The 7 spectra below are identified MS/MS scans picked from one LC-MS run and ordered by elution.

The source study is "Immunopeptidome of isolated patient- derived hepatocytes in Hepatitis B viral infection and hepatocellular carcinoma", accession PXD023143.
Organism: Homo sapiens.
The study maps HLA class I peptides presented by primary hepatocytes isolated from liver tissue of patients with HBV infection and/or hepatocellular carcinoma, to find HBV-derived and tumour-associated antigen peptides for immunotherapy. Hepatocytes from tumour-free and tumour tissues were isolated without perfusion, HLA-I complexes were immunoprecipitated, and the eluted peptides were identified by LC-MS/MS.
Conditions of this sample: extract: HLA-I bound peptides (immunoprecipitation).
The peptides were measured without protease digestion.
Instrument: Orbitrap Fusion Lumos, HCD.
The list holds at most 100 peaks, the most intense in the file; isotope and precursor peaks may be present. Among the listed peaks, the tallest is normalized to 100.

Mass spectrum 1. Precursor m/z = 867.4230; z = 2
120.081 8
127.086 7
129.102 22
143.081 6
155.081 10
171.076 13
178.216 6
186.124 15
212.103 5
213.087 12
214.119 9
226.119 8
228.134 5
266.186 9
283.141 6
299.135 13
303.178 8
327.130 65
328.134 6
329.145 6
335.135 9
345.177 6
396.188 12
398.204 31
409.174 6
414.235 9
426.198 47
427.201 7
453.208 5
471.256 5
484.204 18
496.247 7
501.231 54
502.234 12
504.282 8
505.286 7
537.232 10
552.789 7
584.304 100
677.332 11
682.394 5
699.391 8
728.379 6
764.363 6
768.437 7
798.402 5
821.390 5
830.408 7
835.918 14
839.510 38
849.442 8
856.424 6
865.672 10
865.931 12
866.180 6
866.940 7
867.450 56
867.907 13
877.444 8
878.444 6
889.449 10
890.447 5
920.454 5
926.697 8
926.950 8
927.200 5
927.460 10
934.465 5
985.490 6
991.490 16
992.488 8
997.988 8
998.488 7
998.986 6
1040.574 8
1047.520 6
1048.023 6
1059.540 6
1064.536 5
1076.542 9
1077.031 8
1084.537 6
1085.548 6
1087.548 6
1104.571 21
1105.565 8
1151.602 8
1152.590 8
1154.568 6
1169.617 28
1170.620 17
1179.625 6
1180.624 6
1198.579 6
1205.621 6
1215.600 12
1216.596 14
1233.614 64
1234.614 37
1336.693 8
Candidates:
- SSGLKGM[Oxidation]SLNLEPDNVG | good
Chemical formula: C71H120N20O28S
Calculated mass: 1732.8302 Da
Precursor error: +0.7 ppm
Matched intensity: 40%
Bonds covered: 7 of 16
Measured neutral mass: 1732.831 Da
Peak annotations: y5 at 501.231, b4 at 345.177, b7 at 677.332, b8 at 764.363, b9 at 877.444, b10 at 991.490, b10^2 at 496.247, b11 at 1104.571, b11^2 at 552.789, b12 at 1233.614, y5-NH3 at 484.204, b11-CH4SO at 1040.574, b11-NH3 at 1087.548, b12-CH4SO at 1169.617, b12-H2O at 1215.600, b12-NH3 at 1216.596, b16-NH3^2 at 821.390, a12 at 1205.621, internal PDN at 327.130, internal DNV at 329.145, internal PDNV at 426.198, internal PDN+i at 328.134, internal PDNV+i at 427.201, y5+i at 502.234, b9+i at 878.444, b10+i at 992.488, b11+i at 1105.565, b12-CH4SO+i at 1170.620, b12+i at 1234.614

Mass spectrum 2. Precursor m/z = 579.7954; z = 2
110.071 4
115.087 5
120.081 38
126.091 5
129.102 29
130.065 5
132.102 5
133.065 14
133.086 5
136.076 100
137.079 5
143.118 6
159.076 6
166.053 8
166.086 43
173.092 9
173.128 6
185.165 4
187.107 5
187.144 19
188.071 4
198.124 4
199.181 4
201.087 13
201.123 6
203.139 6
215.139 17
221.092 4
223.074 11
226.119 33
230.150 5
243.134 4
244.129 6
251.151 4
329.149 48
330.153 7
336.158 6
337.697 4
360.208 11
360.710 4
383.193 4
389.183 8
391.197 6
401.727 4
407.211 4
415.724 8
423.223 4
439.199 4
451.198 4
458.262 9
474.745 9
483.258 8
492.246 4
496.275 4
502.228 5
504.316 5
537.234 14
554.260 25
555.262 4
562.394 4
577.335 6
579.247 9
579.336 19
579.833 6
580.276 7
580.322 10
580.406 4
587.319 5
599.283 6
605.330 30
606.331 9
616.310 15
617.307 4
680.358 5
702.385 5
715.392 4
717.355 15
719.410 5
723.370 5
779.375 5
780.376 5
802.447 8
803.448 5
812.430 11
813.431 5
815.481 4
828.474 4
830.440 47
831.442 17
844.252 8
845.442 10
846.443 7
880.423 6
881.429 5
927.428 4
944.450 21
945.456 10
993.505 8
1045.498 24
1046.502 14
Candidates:
- ITKDFPQYF | firm
Chemical formula: C57H79N11O15
Calculated mass: 1157.5757 Da
Precursor error: +0.5 ppm
Matched intensity: 61%
Bonds covered: 7 of 8
Measured neutral mass: 1157.576 Da
Peak annotations: y1 at 166.086, y2 at 329.149, y4 at 554.260, y7 at 944.450, y8 at 1045.498, b2 at 215.139, b4 at 458.262, b5 at 605.330, b6 at 702.385, b7 at 830.440, b7^2 at 415.724, b8 at 993.505, y3-H2O at 439.199, y4-NH3 at 537.234, y7-NH3 at 927.428, b5-H2O at 587.319, b7-H2O at 812.430, b7-NH3^2 at 407.211, a2 at 187.144, a5 at 577.335, a7 at 802.447, internal PQ-CO at 198.124, internal PQ at 226.119, internal TK at 230.150, internal KD at 244.129, internal PQY at 389.183, internal KDF at 391.197, internal TKDF at 492.246, imm F at 120.081, imm Y at 136.076, imm Y+i at 137.079, y2+i at 330.153, y4+i at 555.262, b5+i at 606.331, a7+i at 803.448, b7-H2O+i at 813.431, b7+i at 831.442, y7+i at 945.456, y8+i at 1046.502

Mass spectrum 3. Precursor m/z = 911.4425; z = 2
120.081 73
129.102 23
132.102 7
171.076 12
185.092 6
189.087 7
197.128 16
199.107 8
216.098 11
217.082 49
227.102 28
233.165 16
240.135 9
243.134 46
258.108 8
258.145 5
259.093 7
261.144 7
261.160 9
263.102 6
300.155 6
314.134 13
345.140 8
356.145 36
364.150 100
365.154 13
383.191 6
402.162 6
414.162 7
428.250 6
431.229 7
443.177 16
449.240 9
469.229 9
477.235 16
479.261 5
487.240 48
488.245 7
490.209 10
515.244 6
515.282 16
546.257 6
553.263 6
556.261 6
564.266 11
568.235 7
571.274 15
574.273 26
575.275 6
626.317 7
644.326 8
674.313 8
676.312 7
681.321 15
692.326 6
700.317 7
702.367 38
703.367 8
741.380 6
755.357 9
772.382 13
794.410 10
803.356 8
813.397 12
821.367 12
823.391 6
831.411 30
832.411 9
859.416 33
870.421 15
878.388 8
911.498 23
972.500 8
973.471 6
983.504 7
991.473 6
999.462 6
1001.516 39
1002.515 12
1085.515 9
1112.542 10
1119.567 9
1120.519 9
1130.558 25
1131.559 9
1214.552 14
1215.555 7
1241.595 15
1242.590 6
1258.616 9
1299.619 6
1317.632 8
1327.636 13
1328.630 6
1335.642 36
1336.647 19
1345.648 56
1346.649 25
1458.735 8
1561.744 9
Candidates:
- TDFLSQEGLEKSPEEI | firm
Chemical formula: C79H124N18O31
Calculated mass: 1820.8680 Da
Precursor error: +1.3 ppm
Matched intensity: 76%
Bonds covered: 13 of 15
Measured neutral mass: 1820.870 Da
Peak annotations: y1 at 132.102, y2 at 261.144, y4 at 487.240, y5 at 574.273, y6 at 702.367, y7 at 831.411, y9 at 1001.516, y10 at 1130.558, y11 at 1258.616, y12 at 1345.648, y13 at 1458.735, b2 at 217.082, b3 at 364.150, b4 at 477.235, b5 at 564.266, b6 at 692.326, b7 at 821.367, b8 at 878.388, b9 at 991.473, b10 at 1120.519, b12 at 1335.642, b14 at 1561.744, y2-H2O at 243.134, y4-H2O at 469.229, y5-H2O at 556.261, y7-H2O at 813.397, y9-H2O at 983.504, y10-H2O at 1112.542, y11-NH3 at 1241.595, y12-H2O at 1327.636, b5-H2O at 546.257, b6-H2O at 674.313, b7-H2O at 803.356, b9-H2O at 973.471, b12-H2O at 1317.632, a2 at 189.087, a4 at 449.240, internal SP at 185.092, internal PE-CO at 199.107, internal SQ at 216.098, internal PE at 227.102, internal FL-CO at 233.165, internal EK-H2O at 240.135, internal QE at 258.108, internal EK at 258.145, internal EE at 259.093, internal FL at 261.160, internal DF at 263.102, internal EGL at 300.155, internal SPE at 314.134, internal SQE at 345.140, internal PEE at 356.145, internal SQEG at 402.162, internal GLEK at 428.250, internal SPEE at 443.177, imm F at 120.081, b3+i at 365.154, y4+i at 488.245, y5+i at 575.275, y6+i at 703.367, y7+i at 832.411, y9+i at 1002.515, y10+i at 1131.559, y11-NH3+i at 1242.590, y12-H2O+i at 1328.630, b12+i at 1336.647, y12+i at 1346.649

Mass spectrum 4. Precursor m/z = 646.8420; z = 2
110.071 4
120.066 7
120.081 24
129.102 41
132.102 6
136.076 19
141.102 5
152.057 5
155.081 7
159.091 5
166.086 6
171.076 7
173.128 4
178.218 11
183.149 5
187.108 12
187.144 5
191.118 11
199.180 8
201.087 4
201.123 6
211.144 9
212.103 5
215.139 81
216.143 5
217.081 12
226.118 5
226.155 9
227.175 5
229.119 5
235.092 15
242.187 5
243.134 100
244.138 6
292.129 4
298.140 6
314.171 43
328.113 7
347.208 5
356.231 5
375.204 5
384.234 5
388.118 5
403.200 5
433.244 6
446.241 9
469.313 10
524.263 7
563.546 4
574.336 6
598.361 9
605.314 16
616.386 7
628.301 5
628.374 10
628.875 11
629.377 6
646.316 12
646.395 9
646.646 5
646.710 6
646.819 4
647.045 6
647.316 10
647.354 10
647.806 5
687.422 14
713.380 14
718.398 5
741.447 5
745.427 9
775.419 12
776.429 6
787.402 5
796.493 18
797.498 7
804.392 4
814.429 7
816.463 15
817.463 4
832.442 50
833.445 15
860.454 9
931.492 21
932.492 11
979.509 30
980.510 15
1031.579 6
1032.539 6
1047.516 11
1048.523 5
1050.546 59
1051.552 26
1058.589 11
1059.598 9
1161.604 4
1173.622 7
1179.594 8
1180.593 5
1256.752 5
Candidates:
- LEAFGGLKLEDT | firm
Chemical formula: C58H93N13O20
Calculated mass: 1291.6660 Da
Precursor error: +2.7 ppm
Matched intensity: 53%
Bonds covered: 10 of 11
Measured neutral mass: 1291.669 Da
Peak annotations: y1 at 120.066, y2 at 235.092, y5 at 605.314, y6 at 718.398, y7 at 775.419, y8 at 832.442, y9 at 979.509, y10 at 1050.546, y11 at 1179.594, b2 at 243.134, b3 at 314.171, b8 at 816.463, b10 at 1058.589, b11 at 1173.622, y2-H2O at 217.081, y8-H2O at 814.429, y10-H2O at 1032.539, a2 at 215.139, internal EA at 201.087, internal LK at 242.187, internal GGLK at 356.231, internal FGGL at 375.204, imm F at 120.081, a2+i at 216.143, b2+i at 244.138, y7+i at 776.429, b8+i at 817.463, y8+i at 833.445, y9+i at 980.510, y10+i at 1051.552, b10+i at 1059.598, y11+i at 1180.593

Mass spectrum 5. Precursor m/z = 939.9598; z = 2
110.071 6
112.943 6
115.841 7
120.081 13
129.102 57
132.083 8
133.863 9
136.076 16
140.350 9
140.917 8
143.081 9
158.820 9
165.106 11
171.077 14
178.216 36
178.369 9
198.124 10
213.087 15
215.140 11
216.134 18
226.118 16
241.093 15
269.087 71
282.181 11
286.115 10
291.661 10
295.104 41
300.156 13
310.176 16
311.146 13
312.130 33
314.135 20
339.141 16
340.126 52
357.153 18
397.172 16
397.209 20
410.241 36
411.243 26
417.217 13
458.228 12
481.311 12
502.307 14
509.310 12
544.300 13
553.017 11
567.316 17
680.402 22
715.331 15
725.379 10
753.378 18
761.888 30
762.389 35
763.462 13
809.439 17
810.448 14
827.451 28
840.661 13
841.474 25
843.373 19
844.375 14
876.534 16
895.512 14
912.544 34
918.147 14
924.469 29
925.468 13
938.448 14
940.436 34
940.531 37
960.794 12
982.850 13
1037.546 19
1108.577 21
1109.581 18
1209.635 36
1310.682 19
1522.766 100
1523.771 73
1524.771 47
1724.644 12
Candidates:
- GNGGAPDTTALDELGLSKY | firm
Chemical formula: C80H127N21O31
Calculated mass: 1877.9007 Da
Precursor error: +2.3 ppm
Matched intensity: 47%
Bonds covered: 12 of 18
Measured neutral mass: 1877.905 Da
Peak annotations: y2 at 310.176, y3 at 397.209, y5 at 567.316, y6 at 680.402, y7 at 809.439, y8 at 924.469, y9 at 1037.546, y10 at 1108.577, y11 at 1209.635, y12 at 1310.682, y14 at 1522.766, y14^2 at 761.888, b4 at 286.115, b5 at 357.153, y14-NH3^2 at 753.378, b4-NH3 at 269.087, b5-H2O at 339.141, b5-NH3 at 340.126, internal GAP at 226.118, internal ALD at 300.156, internal PDT at 314.135, imm Y at 136.076, y14^2+i at 762.389, y7+i at 810.448, y8+i at 925.468, y10+i at 1109.581, y14+i at 1523.771, y14+2i at 1524.771

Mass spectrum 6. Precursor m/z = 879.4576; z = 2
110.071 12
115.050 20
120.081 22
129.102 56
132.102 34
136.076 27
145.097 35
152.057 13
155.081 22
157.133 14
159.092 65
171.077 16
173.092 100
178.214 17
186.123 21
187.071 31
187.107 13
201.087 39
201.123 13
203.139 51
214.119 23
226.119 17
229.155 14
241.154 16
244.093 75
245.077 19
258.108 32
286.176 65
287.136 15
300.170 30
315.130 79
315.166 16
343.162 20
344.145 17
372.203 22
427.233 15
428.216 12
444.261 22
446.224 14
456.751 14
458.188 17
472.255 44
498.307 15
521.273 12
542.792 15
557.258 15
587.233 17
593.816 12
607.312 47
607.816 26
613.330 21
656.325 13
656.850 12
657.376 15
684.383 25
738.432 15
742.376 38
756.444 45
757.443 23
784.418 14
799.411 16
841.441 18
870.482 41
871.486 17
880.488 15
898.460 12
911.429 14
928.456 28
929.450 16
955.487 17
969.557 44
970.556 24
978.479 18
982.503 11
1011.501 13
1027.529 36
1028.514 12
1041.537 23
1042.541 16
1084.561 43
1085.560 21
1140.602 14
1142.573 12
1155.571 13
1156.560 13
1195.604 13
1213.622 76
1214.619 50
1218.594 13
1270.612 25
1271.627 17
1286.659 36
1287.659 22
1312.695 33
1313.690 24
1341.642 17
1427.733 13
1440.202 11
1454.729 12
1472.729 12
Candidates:
- TALWGKVNVDEVGGEAL | firm
Chemical formula: C78H124N20O26
Calculated mass: 1756.8996 Da
Precursor error: +0.6 ppm
Matched intensity: 62%
Bonds covered: 12 of 16
Measured neutral mass: 1756.901 Da
Peak annotations: y1 at 132.102, y2 at 203.139, y5 at 446.224, y13 at 1286.659, y14 at 1472.729, b2 at 173.092, b3 at 286.176, b4 at 472.255, b6 at 657.376, b7 at 756.444, b8 at 870.482, b9 at 969.557, b10^2 at 542.792, b11 at 1213.622, b11^2 at 607.312, b12 at 1312.695, b12^2 at 656.850, y5-H2O at 428.216, y7-H2O at 656.325, y14-H2O at 1454.729, b2-H2O at 155.081, b7-H2O at 738.432, b8-NH3^2 at 427.233, b11-H2O at 1195.604, a2 at 145.097, a4 at 444.261, internal GG at 115.050, internal GK at 186.123, internal GE at 187.071, internal EA at 201.087, internal VN at 214.119, internal GGE at 244.093, internal DE at 245.077, internal GEA at 258.108, internal LW at 300.170, internal GGEA at 315.130, internal EVGG at 343.162, internal VDE at 344.145, internal WGK at 372.203, internal NVDE at 458.188, imm W at 159.092, b11^2+i at 607.816, b7+i at 757.443, b8+i at 871.486, b9+i at 970.556, b11+i at 1214.619, y13+i at 1287.659, b12+i at 1313.690

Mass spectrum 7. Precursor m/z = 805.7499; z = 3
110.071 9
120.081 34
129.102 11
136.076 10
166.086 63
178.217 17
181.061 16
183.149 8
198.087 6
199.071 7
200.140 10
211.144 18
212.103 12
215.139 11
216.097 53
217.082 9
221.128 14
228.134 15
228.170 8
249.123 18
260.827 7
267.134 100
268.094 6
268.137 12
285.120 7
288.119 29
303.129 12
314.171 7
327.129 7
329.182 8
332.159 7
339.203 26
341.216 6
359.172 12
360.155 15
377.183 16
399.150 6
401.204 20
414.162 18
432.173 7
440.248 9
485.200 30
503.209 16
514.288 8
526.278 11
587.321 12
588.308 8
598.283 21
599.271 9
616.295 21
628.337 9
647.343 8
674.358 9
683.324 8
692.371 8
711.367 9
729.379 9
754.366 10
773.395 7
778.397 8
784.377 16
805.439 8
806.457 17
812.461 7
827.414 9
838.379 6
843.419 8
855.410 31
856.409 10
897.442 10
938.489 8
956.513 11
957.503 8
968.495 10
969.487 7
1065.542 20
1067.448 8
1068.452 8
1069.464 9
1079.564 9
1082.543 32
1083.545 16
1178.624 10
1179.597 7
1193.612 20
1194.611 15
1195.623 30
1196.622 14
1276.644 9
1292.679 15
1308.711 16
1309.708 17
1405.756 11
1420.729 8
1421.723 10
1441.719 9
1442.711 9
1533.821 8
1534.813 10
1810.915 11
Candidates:
- SQSEALLNITNNGIHFAPLQTF | firm
Chemical formula: C108H167N29O34
Calculated mass: 2414.2230 Da
Precursor error: +2.0 ppm
Matched intensity: 53%
Bonds covered: 11 of 21
Measured neutral mass: 2414.228 Da
Peak annotations: y1 at 166.086, y2 at 267.134, b2 at 216.097, b3 at 303.129, b4 at 432.173, b5 at 503.209, b6 at 616.295, b7 at 729.379, b8 at 843.419, b9 at 956.513, b17 at 1810.915, y2-H2O at 249.123, y3-H2O at 377.183, y5-H2O at 587.321, y5-NH3 at 588.308, y13-H2O at 1441.719, y14-NH3^2 at 778.397, b2-H2O at 198.087, b2-NH3 at 199.071, b3-H2O at 285.120, b4-H2O at 414.162, b5-H2O at 485.200, b6-H2O at 598.283, b6-NH3 at 599.271, b7-H2O at 711.367, b9-H2O at 938.489, b17-NH3^2 at 897.442, internal PL-CO at 183.149, internal LN-CO at 200.140, internal PL at 211.144, internal IT at 215.139, internal SE at 217.082, internal LN at 228.134, internal SEA at 288.119, internal EAL at 314.171, internal NIT at 329.182, internal PLQ at 339.203, internal LLN at 341.216, internal SEAL at 401.204, internal PLQT at 440.248, imm H at 110.071, imm F at 120.081, y2+i at 268.137, y13-H2O+i at 1442.711